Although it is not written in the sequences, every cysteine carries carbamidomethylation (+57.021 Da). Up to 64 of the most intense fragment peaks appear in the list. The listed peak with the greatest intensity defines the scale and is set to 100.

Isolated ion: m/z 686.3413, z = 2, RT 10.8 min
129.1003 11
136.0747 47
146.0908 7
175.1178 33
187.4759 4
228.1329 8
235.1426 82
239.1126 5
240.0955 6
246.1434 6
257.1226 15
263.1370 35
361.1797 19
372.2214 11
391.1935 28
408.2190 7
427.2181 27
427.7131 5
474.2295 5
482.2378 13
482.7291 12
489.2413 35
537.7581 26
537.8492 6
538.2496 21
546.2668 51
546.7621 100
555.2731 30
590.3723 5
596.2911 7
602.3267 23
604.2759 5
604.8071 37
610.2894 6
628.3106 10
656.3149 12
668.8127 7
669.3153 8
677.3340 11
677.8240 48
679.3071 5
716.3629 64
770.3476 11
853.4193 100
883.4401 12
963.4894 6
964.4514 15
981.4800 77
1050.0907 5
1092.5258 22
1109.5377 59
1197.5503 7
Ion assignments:
y1: 175.1178
y3: 361.1797
y4: 489.2413
y5: 602.3267
y6: 716.3629
y7: 853.4193
y7^2+: 427.2181
y8: 981.4800
y9: 1109.5377
y9^2+: 555.2731
y10^2+: 604.8071
b2: 263.1370
b3: 391.1935
b5: 656.3149
b6: 770.3476
b7: 883.4401
b10: 1197.5503
y8-H2O: 963.4894
y8-NH3: 964.4514
y8-H2O^2+: 482.2378
y8-NH3^2+: 482.7291
y9-NH3: 1092.5258
y9-H2O^2+: 546.2668
y9-NH3^2+: 546.7621
y10-NH3^2+: 596.2911
a2: 235.1426
prec-H2O^2+: 677.3340
prec-NH3^2+: 677.8240
VQ internal: 228.1329
QQ internal: 257.1226
imm(Y): 136.0747
Plausible peptides:
- YVQQHNIQGER (0.99)
Modifications: none
Calculated monoisotopic mass: 1370.6691 Da
Precursor error: -0.8 ppm
Observed mass: 1370.668 Da

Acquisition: Proteolysis was carried out with trypsin. Recorded with HCD fragmentation (instrument: Orbitrap Exploris 480).